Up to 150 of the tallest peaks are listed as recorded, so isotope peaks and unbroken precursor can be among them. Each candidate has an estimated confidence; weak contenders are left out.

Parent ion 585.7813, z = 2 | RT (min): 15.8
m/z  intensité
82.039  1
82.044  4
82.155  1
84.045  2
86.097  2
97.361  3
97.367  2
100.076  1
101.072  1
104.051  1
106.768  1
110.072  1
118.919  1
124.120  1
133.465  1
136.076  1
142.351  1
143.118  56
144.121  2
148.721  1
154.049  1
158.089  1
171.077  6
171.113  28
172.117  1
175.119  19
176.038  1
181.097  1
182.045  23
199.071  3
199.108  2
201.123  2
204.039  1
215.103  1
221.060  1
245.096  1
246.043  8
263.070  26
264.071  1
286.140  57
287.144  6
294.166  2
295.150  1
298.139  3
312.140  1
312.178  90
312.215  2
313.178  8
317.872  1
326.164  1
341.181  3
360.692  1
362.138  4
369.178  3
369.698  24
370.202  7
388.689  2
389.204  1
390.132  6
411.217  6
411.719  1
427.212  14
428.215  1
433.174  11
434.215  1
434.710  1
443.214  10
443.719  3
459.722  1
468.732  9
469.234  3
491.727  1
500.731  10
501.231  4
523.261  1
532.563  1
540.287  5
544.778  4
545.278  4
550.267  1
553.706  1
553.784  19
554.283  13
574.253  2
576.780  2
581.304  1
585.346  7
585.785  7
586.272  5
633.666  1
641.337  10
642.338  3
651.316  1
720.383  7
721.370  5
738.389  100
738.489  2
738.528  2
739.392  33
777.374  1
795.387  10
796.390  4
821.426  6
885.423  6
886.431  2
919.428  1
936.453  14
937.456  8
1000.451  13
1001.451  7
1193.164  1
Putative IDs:
1. AVDM(ox)PTIDHR, 99%
Modified residues: oxidation on M4
Elemental formula: C48H79N15O17S
Theoretical neutral mass: 1169.5499 Da
Precursor mass error: -1.6 ppm
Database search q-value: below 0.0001
Source protein: L-aspartate--glyoxylate aminotransferase (bhcA, A1B8Z3)
Position in protein: 22-31
Labelled peaks:
- 86.097: L/I immonium
- 104.051: M immonium
- 110.072: H immonium
- 143.118: a(2)
- 144.121: a(2) isotope
- 171.113: b(2)
- 172.117: b(2) isotope
- 175.119: y(1)
- 181.097: int(PT-H2O)
- 199.108: int(PT)
- 215.103: int(VD)
- 245.096: int(M(ox)P)
- 263.070: int(DM(ox))
- 264.071: int(DM(ox)) isotope
- 286.140: b(3)
- 287.144: b(3) isotope
- 294.166: y(2)-H2O
- 295.150: y(2)-NH3
- 312.178: y(2)
- 313.178: y(2) isotope
- 360.692: y(6)-H2O(2+)
- 362.138: int(VDM(ox))
- 369.178: b(4)-CH4SO
- 369.698: y(6)(2+)
- 370.202: y(6)(2+) isotope
- 411.217: y(7)-CH4SO(2+)
- 411.719: y(7)-CH4SO(2+) isotope
- 433.174: b(4)
- 434.215: y(7)-H2O(2+)
- 443.214: y(7)(2+)
- 443.719: y(7)(2+) isotope
- 468.732: y(8)-CH4SO(2+)
- 469.234: y(8)-CH4SO(2+) isotope
- 491.727: y(8)-H2O(2+)
- 500.731: y(8)(2+)
- 501.231: y(8)(2+) isotope
- 523.261: y(4)-NH3
- 540.287: y(4)
- 550.267: y(9)(2+)
- 553.784: p-CH4SO(2+)
- 554.283: p-CH4SO(2+) isotope
- 576.780: p-H2O(2+)
- 585.785: p(2+)
- 641.337: y(5)
- 642.338: y(5) isotope
- 720.383: y(6)-H2O
- 738.389: y(6)
- 739.392: y(6) isotope
- 795.387: b(8)-CH4SO
- 796.390: b(8)-CH4SO isotope
- 821.426: y(7)-CH4SO
- 885.423: y(7)
- 886.431: y(7) isotope
- 936.453: y(8)-CH4SO
- 937.456: y(8)-CH4SO isotope
- 1000.451: y(8)
- 1001.451: y(8) isotope

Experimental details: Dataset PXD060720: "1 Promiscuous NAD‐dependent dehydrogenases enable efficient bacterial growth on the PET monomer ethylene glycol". The sample derives from Paracoccus denitrificans SD1. Sample details: material: cells. Proteolysis was carried out with trypsin. MS2 spectra: HCD, acquired on Orbitrap Exploris 480.